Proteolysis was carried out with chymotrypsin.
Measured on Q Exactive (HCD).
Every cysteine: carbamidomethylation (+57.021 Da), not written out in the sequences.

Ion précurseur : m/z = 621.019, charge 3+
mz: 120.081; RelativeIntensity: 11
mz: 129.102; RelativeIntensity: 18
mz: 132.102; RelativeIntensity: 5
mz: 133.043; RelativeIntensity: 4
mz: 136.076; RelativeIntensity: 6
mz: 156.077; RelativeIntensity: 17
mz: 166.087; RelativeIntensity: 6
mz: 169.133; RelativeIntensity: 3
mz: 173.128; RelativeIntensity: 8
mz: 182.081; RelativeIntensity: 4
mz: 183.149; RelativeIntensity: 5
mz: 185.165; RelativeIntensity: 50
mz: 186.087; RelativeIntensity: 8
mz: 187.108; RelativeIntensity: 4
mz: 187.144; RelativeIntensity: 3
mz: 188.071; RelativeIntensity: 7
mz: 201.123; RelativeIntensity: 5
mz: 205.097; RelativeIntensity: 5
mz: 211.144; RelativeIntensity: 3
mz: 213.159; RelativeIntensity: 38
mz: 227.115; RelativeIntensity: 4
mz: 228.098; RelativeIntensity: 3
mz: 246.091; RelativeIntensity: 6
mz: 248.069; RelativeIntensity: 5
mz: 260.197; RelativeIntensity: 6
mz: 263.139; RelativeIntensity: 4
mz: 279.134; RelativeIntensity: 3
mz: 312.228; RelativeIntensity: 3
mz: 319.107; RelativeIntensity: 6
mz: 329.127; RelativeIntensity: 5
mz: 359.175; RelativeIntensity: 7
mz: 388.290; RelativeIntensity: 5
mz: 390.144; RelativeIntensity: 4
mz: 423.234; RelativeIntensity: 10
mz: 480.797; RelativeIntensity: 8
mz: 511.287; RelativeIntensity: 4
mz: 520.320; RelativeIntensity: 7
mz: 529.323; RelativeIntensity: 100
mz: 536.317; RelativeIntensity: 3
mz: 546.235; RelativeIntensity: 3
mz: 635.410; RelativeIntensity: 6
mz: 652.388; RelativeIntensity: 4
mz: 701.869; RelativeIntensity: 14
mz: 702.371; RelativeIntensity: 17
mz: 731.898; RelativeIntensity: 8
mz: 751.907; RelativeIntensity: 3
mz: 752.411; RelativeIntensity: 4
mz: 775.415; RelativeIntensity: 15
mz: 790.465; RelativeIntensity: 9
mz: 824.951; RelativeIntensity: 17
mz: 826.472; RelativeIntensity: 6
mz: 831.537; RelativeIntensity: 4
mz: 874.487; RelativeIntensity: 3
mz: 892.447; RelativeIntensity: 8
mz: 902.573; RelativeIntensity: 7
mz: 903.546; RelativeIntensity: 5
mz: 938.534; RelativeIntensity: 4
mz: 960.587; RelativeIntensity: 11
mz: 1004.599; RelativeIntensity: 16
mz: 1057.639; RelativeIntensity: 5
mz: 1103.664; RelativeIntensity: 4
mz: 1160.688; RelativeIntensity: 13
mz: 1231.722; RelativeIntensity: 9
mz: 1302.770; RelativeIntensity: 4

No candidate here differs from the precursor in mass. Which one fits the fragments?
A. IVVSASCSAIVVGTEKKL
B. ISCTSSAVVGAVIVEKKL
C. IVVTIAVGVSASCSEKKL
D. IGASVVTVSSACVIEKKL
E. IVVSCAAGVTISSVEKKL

Chosen: E (IVVSCAAGVTISSVEKKL). Matched b and y ion counts: 9 for A, 5 for B, 8 for C, 4 for D and 16 for E.

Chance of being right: 99%
Labelled peaks:
185.17  a2
213.16  b2
824.95  y16++
1004.60  y9
775.42  y15++
1160.69  y11
790.47  y7
1231.72  y12
731.90  y14++
319.11  int SCA
260.20  y2
132.10  y1
388.29  y3
903.55  y8
1302.77  y13
390.14  int SCAA
133.04  imm. C(cam)
1103.66  y10
874.49  y17++
312.23  b3